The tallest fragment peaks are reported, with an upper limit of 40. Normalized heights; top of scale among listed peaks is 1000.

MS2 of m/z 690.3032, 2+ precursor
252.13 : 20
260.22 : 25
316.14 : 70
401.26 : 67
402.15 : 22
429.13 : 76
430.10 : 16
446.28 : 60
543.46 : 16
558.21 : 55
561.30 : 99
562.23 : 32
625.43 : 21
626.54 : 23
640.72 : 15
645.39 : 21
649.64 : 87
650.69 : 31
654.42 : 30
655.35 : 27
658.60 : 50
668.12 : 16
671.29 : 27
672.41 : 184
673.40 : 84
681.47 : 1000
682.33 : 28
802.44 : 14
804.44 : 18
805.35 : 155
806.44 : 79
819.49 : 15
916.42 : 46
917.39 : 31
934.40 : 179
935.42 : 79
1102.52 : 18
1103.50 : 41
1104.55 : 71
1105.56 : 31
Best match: QM(+15.99)GLEDEN(+0.98)GEIK (confidence 90%)
Chemical formula: C55H90N14O25S | Calculated mass: 1378.5922 Da | Matched intensity: 71% | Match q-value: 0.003 | Protein: Permease (purP, A0AB74R5Q5) | Residues: 283-294 | Observed mass: 1378.592 Da | Residues whose order the peaks leave open: Q1-M2, G3-E5, D6-E7, N8-E10, I11-K12
Ion assignments: 260.22 y2 | 316.14 b3-NH3 | 429.13 b4-NH3 | 430.10 b4-NH3 13C | 558.21 b5-NH3 | 561.30 y5 | 562.23 y5 13C | 672.41 y6-H2O or b6-H2O | 681.47 p-H2O++ | 805.35 y7 | 806.44 y7 13C | 934.40 y8 or b8 | 1103.50 b10-NH3 | 1104.55 y10 | 1105.56 y10 13C

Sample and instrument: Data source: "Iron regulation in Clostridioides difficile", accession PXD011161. The sample was prepared from Clostridioides difficile 050-P50-2011. Sample details: material: cells (cytoplasmic proteome); genotype: wild type; treatment: high iron; dose: 15 µM iron; time: exponential growth phase; medium: Clostridium difficile minimal medium (CDMM). Cleaved with trypsin. Instrument: LTQ Orbitrap Elite, CID. Fragment m/z values are accurate only to about 0.5.